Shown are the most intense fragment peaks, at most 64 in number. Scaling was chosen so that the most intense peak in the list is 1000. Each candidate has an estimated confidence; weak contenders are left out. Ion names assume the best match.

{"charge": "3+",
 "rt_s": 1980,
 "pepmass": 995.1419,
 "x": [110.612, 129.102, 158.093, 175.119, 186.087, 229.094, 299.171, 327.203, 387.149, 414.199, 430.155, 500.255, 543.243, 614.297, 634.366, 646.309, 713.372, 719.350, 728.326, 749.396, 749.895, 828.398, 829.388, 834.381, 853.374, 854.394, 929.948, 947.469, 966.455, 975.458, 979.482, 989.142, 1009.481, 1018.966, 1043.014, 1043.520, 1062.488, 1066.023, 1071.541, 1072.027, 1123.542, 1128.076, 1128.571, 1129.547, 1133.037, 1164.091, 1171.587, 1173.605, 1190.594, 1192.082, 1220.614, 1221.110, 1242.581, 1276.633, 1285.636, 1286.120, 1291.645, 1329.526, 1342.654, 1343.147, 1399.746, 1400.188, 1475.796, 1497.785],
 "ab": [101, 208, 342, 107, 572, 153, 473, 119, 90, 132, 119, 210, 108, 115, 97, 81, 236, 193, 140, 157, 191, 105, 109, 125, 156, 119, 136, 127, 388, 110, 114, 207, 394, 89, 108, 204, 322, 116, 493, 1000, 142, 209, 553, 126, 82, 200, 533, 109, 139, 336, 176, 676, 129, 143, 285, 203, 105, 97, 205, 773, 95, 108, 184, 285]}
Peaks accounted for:
y1-NH3: 158.09
y1: 175.12
b4: 387.15
y11^2+: 646.31
y6: 719.35
y7: 834.38
b8: 853.37
y15^2+: 854.39
y8: 947.47
b9: 966.46
precursor-H2O^3+: 989.14
y18^2+: 1009.48
b19^2+: 1018.97
y9: 1062.49
y19^2+: 1066.02
y20^2+: 1123.54
b21^2+: 1133.04
y10: 1190.59
y21^2+: 1192.08
y22^2+: 1242.58
b12: 1276.63
y11: 1291.65
Candidate: GAEELTHDIPNVSEEATKDLDENGMIR (almost certain)
Modifications: none; Molecular formula: C123H199N35O49S; Calculated mass: 2982.3877 Da; Precursor mass error: +5.4 ppm; Explained intensity: 28%; Backbone bonds with an ion: 14 of 26; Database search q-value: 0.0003; Organism: Cellulophaga lytica; Stretches of unproven order: G1-E4, P10-V12, S13-A16, E22-I26

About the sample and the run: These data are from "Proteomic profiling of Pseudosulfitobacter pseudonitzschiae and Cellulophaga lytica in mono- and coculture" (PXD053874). The study covers Cellulophaga lytica and Pseudosulfitobacter pseudonitzschiae. Enzymatic digestion was performed using trypsin. The mass spectrometer used was Orbitrap Exploris 480, with HCD as the fragmentation method.